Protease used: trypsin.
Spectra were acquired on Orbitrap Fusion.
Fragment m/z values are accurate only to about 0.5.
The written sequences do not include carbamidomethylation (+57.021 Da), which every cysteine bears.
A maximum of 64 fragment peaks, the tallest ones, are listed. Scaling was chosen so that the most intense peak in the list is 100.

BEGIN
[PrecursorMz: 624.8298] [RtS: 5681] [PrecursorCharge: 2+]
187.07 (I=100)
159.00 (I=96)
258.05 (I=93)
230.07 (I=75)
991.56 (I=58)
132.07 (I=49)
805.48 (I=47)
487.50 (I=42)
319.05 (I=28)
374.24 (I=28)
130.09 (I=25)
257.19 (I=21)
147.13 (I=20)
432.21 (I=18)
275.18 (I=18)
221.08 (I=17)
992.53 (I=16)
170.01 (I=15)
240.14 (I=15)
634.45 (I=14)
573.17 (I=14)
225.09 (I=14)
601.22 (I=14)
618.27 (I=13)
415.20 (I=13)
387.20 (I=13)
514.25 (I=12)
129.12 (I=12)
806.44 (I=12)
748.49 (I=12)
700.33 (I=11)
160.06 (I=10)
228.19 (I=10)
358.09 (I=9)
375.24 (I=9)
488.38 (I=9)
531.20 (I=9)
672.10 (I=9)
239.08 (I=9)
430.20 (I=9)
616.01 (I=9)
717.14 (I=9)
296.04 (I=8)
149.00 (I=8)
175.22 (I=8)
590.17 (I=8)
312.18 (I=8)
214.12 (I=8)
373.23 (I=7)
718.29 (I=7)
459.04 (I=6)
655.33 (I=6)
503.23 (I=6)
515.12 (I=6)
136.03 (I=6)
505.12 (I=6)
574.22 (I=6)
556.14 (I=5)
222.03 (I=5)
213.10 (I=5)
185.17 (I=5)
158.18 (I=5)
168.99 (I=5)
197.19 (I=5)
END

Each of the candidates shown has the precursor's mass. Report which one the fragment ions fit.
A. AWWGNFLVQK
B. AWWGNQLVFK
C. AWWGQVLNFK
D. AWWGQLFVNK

Candidate A: AWWGNFLVQK. b and y ions matched in the spectrum: 9 for A, 7 for B, 6 for C and 6 for D.

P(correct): 98%
Assignments: 129.12 = y(1)-18, 130.09 = y(1)-17, 147.13 = y(1), 159.00 = Imm-W, 230.07 = a(2), 240.14 = b(2)-18, 257.19 = y(2)-18, 258.05 = b(2), 275.18 = y(2), 374.24 = y(3), 375.24 = y(3) M+1, 487.50 = y(4), 488.38 = y(4) M+1, 616.01 = precursor-18^2, 634.45 = y(5), 748.49 = y(6), 805.48 = y(7), 806.44 = y(7) M+1, 991.56 = y(8), 992.53 = y(8) M+1